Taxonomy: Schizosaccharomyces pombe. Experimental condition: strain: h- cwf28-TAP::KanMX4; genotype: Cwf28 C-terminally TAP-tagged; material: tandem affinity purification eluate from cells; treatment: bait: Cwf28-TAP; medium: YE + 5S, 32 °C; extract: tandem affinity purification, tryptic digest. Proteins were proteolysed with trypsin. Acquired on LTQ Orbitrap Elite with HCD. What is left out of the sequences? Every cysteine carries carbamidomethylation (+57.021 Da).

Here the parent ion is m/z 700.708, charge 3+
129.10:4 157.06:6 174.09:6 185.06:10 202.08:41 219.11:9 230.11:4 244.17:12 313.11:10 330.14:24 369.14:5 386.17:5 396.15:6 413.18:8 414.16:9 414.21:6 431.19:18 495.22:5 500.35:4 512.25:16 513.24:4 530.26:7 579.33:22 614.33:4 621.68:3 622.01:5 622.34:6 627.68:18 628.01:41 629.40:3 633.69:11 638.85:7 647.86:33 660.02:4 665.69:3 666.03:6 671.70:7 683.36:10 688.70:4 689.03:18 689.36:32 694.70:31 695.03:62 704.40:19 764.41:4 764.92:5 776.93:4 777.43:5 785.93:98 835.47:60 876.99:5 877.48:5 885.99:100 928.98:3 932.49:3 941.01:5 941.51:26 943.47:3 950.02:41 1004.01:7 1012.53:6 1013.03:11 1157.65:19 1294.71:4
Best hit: SNQTVYIHPSSSVAEKKPK [99%]
PTMs: none | Theoretical neutral mass: 2099.1011 Da | Bonds covered: 11 of 18 | Protein match: Pre-mRNA-splicing factor ATP-dependent RNA helicase-like protein cdc28 (cdc28, Q10752) | Location: 986-1004 | Neutral mass: 2099.102 Da
Annotation: y2 at 244.17 | y4 at 500.35 | y5 at 629.40 | y11 at 1157.65 | y11^2 at 579.33 | y12 at 1294.71 | y12^2 at 647.86 | y13^2 at 704.40 | y14^2 at 785.93 | y15^2 at 835.47 | y16^2 at 885.99 | y17^2 at 950.02 | y17^3 at 633.69 | y18^3 at 671.70 | b2 at 202.08 | b3 at 330.14 | b4 at 431.19 | b5 at 530.26 | b8 at 943.47 | b17^2 at 928.98 | y1-18 at 129.10 | y12-18^2 at 638.85 | y14-18^2 at 776.93 | y16-18^2 at 876.99 | y16-17^2 at 877.48 | y17-18^2 at 941.01 | y17-17^2 at 941.51 | b2-17 at 185.06 | b3-17 at 313.11 | b4-18 at 413.18 | b4-17 at 414.16 | b5-18 at 512.25 | b5-17 at 513.24 | a2 at 174.09 | p-18^3 at 694.70 | p-17^3 at 695.03 | QT internal at 230.11 | YIH internal at 414.21 | y14-18^2 isotope at 777.43